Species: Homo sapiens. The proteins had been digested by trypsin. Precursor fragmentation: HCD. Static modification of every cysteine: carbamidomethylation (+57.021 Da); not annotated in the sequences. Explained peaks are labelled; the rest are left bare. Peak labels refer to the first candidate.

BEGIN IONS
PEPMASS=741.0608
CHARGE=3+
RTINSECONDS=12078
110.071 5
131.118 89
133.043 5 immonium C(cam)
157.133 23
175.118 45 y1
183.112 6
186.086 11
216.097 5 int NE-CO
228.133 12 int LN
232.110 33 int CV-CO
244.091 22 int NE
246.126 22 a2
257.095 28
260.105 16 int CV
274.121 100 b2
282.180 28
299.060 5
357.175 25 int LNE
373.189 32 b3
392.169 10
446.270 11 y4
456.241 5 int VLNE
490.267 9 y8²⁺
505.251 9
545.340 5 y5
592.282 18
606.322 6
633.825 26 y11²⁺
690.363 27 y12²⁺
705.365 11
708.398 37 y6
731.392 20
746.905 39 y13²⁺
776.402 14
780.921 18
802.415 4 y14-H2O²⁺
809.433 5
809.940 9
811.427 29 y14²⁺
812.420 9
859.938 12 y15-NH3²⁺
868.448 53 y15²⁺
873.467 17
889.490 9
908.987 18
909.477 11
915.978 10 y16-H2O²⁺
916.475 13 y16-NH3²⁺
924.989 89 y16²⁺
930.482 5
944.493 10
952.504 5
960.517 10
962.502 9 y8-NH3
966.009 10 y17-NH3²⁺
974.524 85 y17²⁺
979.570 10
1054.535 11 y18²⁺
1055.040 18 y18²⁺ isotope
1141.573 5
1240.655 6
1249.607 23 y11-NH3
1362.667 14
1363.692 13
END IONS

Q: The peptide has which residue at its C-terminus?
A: Arginine, i.e. R.

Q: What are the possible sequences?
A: LCVLNEILGTERDYVGTLR
Confidence: near certain

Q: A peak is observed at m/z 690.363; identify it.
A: mz=690.363; ion=y12²⁺; description=the last 12 residues (LGTERDYVGTLR), charge 2+